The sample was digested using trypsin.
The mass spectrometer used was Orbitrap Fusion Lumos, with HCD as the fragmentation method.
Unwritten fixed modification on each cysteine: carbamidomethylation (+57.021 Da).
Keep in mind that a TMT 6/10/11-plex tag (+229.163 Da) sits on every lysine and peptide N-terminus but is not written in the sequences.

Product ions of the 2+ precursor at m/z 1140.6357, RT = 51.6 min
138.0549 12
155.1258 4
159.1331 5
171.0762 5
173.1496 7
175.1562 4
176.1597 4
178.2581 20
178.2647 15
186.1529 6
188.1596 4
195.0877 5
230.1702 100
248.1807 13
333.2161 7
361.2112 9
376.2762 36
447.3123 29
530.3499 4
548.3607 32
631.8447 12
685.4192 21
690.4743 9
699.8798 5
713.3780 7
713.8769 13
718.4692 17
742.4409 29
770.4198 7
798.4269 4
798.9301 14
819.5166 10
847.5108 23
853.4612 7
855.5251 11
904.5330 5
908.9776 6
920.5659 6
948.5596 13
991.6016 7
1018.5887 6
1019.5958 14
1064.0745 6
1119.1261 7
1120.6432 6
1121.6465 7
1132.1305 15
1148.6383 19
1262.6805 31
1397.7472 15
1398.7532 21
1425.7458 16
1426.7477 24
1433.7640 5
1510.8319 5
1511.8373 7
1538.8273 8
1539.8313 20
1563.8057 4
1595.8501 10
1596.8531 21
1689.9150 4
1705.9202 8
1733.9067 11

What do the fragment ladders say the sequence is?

The precursor m/z of 1140.6357 at charge 2+ translates to a neutral mass of 2279.257 Da.

y ions: C-terminus first, starting mass water plus a proton (19.018):
y1 376.2762: +357.2584 = K(+229.16)
y2 447.3123: +71.0361 = A
y3 548.3607: +101.0484 = T
y4 685.4192: +137.0585 = H
y5 742.4409: +57.0217 = G
y6 855.5251: +113.0842 = L/I
y7 1018.5887: +163.0636 = Y
y? 1433.7640: +415.1753 = an unread stretch
Whole peptide (MH+) minus the last y ion: 846.50 = an unread stretch

b series, N-terminal end first, starting from the mass of a proton (1.007):
b1 361.2112: +360.2039 = M with the terminal +229.16
b2 718.4692: +357.2580 = K(+229.16)
b3 847.5108: +129.0416 = E
b4 948.5596: +101.0488 = T
b5 1019.5958: +71.0362 = A
b6 1148.6383: +129.0425 = E
b7 1262.6805: +114.0422 = N
b8 1425.7458: +163.0653 = Y
b9 1538.8273: +113.0815 = L/I
b10 1595.8501: +57.0228 = G

matched_peptide = MKETAENYLGHTAK; calculated_mass = 2279.255 Da. These steps cannot tell L from I.

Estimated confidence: 0.99
Marked peaks:
- 195.0877: internal GH
- 230.1702: intact tag
- 333.2161: a1
- 361.2112: b1
- 376.2762: y1
- 447.3123: y2
- 530.3499: y3-H2O
- 548.3607: y3
- 631.8447: b7++
- 685.4192: y4
- 690.4743: a2
- 713.3780: b8++
- 718.4692: b2
- 742.4409: y5
- 798.4269: b10++
- 819.5166: a3
- 847.5108: b3
- 855.5251: y6
- 908.9776: b12-NH3++
- 920.5659: a4
- 948.5596: b4
- 991.6016: a5
- 1018.5887: y7
- 1019.5958: b5
- 1120.6432: a6
- 1121.6465: a6 13C
- 1132.1305: parent-NH3++
- 1148.6383: b6
- 1262.6805: b7
- 1397.7472: a8
- 1398.7532: a8 13C
- 1425.7458: b8
- 1426.7477: b8 13C
- 1433.7640: y11
- 1510.8319: a9
- 1511.8373: a9 13C
- 1538.8273: b9
- 1595.8501: b10